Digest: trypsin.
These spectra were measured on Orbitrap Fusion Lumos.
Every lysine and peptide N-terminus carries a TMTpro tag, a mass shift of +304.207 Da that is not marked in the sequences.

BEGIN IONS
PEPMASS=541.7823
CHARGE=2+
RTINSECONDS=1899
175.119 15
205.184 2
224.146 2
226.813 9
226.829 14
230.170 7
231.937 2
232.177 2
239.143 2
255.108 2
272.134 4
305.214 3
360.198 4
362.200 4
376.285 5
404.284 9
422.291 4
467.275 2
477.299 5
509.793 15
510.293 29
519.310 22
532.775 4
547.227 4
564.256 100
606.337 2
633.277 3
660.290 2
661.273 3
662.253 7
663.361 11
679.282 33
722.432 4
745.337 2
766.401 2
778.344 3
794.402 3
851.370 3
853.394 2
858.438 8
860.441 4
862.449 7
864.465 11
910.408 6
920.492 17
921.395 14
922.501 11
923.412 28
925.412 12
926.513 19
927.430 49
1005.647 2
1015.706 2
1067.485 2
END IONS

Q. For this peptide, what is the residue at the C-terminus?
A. The residue is arginine (R).

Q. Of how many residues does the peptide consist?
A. Residue count: 7.

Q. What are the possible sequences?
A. VN(deam)SGMNR
Reliability: confident
Could also be: nothing close

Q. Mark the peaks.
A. y5 (564.256) | y6 (679.282) | b2 (519.310) | y1 (175.119) | b4 (663.361) | b1 (404.284) | y6-NH3 (662.253) | a1 (376.285) | parent-H2O(2+) (532.775) | y5-NH3 (547.227) | y2-NH3 (272.134) | b5 (794.402) | y6-H2O (661.273) | tag ion (305.214) | b3 (606.337)

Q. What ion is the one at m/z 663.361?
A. The signal at m/z 663.361 corresponds to b4, namely the first 4 residues (VNSG), charge 1+.